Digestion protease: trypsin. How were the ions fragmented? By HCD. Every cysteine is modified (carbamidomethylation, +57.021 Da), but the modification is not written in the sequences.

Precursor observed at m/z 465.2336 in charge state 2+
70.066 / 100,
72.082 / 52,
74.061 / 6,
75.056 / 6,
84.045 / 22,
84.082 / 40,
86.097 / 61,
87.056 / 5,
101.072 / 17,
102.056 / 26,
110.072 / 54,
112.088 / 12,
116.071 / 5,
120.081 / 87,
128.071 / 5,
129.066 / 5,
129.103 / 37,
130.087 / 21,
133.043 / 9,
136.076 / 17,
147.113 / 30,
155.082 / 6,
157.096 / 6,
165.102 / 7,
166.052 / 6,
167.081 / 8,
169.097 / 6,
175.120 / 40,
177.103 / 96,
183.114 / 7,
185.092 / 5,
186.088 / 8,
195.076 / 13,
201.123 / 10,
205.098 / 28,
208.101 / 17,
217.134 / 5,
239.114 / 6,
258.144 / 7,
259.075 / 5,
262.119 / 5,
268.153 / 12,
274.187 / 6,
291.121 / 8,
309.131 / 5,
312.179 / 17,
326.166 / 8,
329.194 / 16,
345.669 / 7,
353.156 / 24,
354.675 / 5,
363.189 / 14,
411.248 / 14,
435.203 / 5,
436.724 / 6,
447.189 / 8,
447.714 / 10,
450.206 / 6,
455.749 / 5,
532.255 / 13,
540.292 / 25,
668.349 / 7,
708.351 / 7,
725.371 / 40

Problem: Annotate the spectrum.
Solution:
175.120	y1
312.179	y2
411.248	y3
540.292	y4
668.349	y5
725.371	y6
363.189	y6++
436.724	y7++
205.098	b2
262.119	b3
326.166	y5-NH3++
708.351	y6-NH3
354.675	y6-NH3++
177.103	a2
186.088	int GQ
72.082	immonium V
84.045	immonium E-H2O
101.072	immonium Q
102.056	immonium E
110.072	immonium H
112.088	immonium R-NH3
120.081	immonium F

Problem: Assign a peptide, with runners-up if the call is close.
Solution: GFGQEVHR (0.99)

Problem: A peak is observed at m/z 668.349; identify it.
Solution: The ion observed at m/z 668.349 is y5. It represents the last 5 residues (QEVHR), charge 1+.